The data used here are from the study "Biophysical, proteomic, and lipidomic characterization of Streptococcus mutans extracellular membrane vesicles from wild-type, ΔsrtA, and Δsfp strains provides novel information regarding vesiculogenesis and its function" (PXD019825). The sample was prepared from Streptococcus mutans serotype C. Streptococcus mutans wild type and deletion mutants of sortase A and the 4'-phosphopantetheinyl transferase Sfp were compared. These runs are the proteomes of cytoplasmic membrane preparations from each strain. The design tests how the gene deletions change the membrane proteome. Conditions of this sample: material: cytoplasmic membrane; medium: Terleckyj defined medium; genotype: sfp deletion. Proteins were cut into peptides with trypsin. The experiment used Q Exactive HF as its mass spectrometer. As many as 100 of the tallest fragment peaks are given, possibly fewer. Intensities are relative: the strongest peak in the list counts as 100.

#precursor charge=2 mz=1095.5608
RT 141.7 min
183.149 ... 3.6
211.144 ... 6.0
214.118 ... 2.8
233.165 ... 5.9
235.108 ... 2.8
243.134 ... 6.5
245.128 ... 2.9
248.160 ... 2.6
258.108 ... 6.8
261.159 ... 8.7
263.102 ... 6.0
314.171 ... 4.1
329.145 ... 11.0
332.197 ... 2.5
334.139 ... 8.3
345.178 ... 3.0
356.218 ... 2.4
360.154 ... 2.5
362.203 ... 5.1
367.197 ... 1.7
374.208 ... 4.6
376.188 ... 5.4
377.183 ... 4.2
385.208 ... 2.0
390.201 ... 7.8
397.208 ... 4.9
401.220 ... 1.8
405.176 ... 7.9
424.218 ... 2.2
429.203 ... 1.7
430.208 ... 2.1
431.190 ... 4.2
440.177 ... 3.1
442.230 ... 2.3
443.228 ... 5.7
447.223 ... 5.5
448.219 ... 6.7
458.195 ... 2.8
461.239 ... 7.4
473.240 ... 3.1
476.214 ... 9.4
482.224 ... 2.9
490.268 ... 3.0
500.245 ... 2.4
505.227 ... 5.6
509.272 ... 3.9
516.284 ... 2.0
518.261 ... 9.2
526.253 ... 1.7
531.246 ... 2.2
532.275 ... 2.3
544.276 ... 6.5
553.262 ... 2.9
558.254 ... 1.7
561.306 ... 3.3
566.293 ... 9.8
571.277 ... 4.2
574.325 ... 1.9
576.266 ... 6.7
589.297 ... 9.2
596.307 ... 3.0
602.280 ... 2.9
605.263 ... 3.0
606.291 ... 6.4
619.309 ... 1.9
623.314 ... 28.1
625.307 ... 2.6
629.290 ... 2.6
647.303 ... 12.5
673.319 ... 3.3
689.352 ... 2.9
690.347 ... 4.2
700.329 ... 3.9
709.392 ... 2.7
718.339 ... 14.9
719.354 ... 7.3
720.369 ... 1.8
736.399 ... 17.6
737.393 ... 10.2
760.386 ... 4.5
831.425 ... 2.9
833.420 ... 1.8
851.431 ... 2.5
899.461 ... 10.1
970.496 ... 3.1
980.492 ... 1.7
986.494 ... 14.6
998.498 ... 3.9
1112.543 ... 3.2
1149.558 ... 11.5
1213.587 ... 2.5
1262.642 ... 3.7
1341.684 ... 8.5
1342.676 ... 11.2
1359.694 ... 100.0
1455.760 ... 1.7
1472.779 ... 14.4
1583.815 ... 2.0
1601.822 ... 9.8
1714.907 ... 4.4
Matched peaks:
| m/z | ion |
|---|---|
| 248.160 | y2 |
| 362.203 | y3 |
| 509.272 | y4 |
| 566.293 | y5 |
| 623.314 | y6 |
| 736.399 | y7 |
| 899.461 | y8 |
| 986.494 | y9 |
| 1149.558 | y10 |
| 1262.642 | y11 |
| 1359.694 | y12 |
| 1472.779 | y13 |
| 1601.822 | y14 |
| 1714.907 | y15 |
| 214.118 | b3 |
| 329.145 | b4 |
| 476.214 | b5 |
| 589.297 | b6 |
| 718.339 | b7 |
| 831.425 | b8 |
| 345.178 | y3-NH3 |
| 606.291 | y6-NH3 |
| 1341.684 | y12-H2O |
| 1342.676 | y12-NH3 |
| 1455.760 | y13-NH3 |
| 1583.815 | y14-H2O |
| 980.492 | y17-NH3++ |
| 700.329 | b7-H2O |
| 448.219 | a5 |
| 561.306 | a6 |
| 690.347 | a7 |
| 183.149 | internal-IP-CO |
| 211.144 | internal-IP |
| 233.165 | internal-FL-CO |
| 235.108 | internal-DF-CO |
| 243.134 | internal-LE |
| 258.108 | internal-AAD |
| 261.159 | internal-FL |
| 263.102 | internal-DF |
| 334.139 | internal-ADF |
| 356.218 | internal-LEI |
| 374.208 | internal-PLY |
| 376.188 | internal-DFL |
| 390.201 | internal-FLE |
| 405.176 | internal-AADF |
| 447.223 | internal-ADFL |
| 461.239 | internal-PLYS |
| 505.227 | internal-DFLE |
Putative peptide: AAADFLEIPLYSYLGGFNTK
How sure: almost certain
Mods: none
Chemical formula: C104H152N22O30
Mass error: +1.2 ppm
Explained intensity: 71%
Cleavages seen: 16 of 19
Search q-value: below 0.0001
Source protein: Enolase (eno, Q8DTS9)
Taxon: Streptococcus mutans
Neutral mass: 2189.107 Da
Order taken from the database: T19-K20